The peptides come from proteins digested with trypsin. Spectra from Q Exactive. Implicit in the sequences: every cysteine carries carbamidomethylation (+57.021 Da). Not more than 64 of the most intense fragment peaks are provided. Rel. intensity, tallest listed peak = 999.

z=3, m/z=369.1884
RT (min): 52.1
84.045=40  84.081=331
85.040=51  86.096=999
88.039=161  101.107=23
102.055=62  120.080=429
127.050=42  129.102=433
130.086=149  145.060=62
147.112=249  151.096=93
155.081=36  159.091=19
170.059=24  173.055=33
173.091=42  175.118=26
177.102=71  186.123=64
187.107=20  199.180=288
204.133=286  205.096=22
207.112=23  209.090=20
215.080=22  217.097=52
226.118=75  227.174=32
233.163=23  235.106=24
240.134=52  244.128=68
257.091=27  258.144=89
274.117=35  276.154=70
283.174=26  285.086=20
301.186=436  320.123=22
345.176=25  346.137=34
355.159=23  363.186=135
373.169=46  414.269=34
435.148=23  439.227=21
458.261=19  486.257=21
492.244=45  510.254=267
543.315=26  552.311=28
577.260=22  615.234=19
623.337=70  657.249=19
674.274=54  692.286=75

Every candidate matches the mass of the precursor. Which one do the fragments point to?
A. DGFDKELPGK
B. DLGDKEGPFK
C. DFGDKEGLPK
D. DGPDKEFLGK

Result: A, DGFDKELPGK. Matches (b and y ions) = 10 for A, 2 for B, 6 for C and 3 for D.

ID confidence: 0.99
Interpreted peaks:
147.112  y1
204.133  y2
301.186  y3
151.096  y3^2
414.269  y4
543.315  y5
173.055  b2
320.123  b3
435.148  b4
692.286  b6
129.102  y1-H2O
130.086  y1-NH3
186.123  y2-H2O
187.107  y2-NH3
283.174  y3-H2O
674.274  b6-H2O
88.039  a1
145.060  a2
363.186  p-H2O^3
155.081  int(PG)
177.102  int(GF-CO)
205.096  int(GF)
240.134  int(KE-H2O)
244.128  int(DK)
258.144  int(KE)
355.159  int(DKE-H2O)
373.169  int(DKE)
486.257  int(DKEL)
84.045  imm(E-H2O)
84.081  imm(K-NH3)
86.096  imm(L/I)
101.107  imm(K)
102.055  imm(E)
120.080  imm(F)